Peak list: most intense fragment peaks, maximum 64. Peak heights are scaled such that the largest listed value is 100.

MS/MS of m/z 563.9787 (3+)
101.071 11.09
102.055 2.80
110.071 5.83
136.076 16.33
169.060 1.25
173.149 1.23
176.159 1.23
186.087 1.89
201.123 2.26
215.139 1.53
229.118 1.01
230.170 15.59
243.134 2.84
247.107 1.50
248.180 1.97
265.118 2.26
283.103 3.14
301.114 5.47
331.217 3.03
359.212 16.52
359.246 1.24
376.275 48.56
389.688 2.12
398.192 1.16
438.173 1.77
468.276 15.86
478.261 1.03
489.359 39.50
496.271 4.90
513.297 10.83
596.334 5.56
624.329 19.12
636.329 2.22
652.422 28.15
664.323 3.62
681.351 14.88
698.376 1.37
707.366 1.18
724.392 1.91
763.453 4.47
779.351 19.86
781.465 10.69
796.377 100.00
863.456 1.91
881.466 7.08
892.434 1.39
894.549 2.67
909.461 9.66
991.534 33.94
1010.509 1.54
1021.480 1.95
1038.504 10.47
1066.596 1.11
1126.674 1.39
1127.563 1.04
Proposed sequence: (+229.16)-EHQGDLEYLK(+229.16) (confidence 99%)
Mods: a TMT 6/10/11-plex tag on the N-terminus and a TMT 6/10/11-plex tag on K10 | Chemical formula: C70[13C]8H122N16[15N]2O23 | Monoisotopic mass: 1688.9139 Da | Precursor error: +0.2 ppm | Explained intensity: 86% | Cleavages seen: 9 of 9 | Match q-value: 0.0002 | From protein: Carbamoyl phosphate synthase large chain (carB, P63739) | Location: 474-483 | Neutral mass: 1688.914 Da
Matched peaks: 101.07 -> immonium Q, 102.06 -> immonium E, 110.07 -> immonium H, 136.08 -> immonium Y, 186.09 -> internal-QG, 201.12 -> internal-DL-CO, 215.14 -> internal-LE-CO, 229.12 -> internal-DL, 230.17 -> tag ion, 243.13 -> internal-LE, 301.11 -> internal-QGD, 331.22 -> a1, 359.21 -> b1, 359.25 -> y1-NH3, 376.28 -> y1, 389.69 -> b5-H2O++, 438.17 -> internal-HQGD, 468.28 -> a2, 478.26 -> b2-H2O, 489.36 -> y2, 496.27 -> b2, 596.33 -> a3, 624.33 -> b3, 652.42 -> y3, 664.32 -> b4-NH3, 681.35 -> b4, 763.45 -> y4-H2O, 779.35 -> b5-NH3, 781.47 -> y4, 796.38 -> b5, 881.47 -> a6, 892.43 -> b6-NH3, 894.55 -> y5, 909.46 -> b6, 1010.51 -> a7, 1021.48 -> b7-NH3, 1038.50 -> b7, 1066.60 -> y7

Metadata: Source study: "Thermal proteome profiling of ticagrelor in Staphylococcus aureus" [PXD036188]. The specimen is from Staphylococcus aureus. Proteolysis: trypsin. Acquired on Q Exactive.